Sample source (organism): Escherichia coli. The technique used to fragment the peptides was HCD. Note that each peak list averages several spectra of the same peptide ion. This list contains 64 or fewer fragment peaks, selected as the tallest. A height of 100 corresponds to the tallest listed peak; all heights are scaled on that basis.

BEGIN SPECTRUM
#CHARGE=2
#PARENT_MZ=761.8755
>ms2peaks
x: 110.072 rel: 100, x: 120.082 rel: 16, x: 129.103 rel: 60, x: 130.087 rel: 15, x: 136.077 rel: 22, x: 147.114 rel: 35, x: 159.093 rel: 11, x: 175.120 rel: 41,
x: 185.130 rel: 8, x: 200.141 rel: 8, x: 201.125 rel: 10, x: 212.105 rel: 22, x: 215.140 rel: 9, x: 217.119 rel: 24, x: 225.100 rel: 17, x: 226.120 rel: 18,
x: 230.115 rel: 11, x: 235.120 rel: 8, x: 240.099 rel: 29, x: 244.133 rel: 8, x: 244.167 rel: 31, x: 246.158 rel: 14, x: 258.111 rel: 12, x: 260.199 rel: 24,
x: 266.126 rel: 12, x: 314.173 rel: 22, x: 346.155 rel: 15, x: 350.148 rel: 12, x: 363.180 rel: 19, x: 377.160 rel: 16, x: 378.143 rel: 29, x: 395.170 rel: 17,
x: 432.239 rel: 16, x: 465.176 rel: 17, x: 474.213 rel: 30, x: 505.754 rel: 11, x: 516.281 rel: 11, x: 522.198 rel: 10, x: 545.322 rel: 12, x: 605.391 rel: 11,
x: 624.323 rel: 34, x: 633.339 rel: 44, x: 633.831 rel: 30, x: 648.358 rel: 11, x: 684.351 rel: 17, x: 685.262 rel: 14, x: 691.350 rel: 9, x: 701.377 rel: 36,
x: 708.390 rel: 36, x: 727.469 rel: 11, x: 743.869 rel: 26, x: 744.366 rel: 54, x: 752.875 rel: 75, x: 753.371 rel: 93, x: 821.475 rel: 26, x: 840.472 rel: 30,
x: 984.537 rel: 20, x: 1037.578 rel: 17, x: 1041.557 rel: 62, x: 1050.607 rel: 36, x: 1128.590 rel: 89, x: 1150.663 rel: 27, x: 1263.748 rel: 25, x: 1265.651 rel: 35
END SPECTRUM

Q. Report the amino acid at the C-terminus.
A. R (arginine).

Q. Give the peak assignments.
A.
immonium H	110.07
prec-NH3++	753.37
y9+	1128.59
prec-H2O++	752.88
y8+	1041.56
y1+	175.12
y5+	708.39
y10+	1265.65
y10-H2O++	624.32
b2-H2O+	240.10
b3-NH3+	378.14
y6+	821.48
immonium Y	136.08
y7+	984.54
internal-HS	225.10
b4-NH3+	465.18
b3+	395.17
b3-H2O+	377.16
y3+	432.24
b6-NH3+	685.26
y2+	246.16
y4+	545.32
b2+	258.11
immonium W	159.09
a2+	230.12
b5-NH3+	522.20

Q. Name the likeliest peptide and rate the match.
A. QEHSGYIYLWAR (confident, 99%)

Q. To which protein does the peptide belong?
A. DnaA regulatory inactivator Hda (hda, P69931), residues 40 to 51.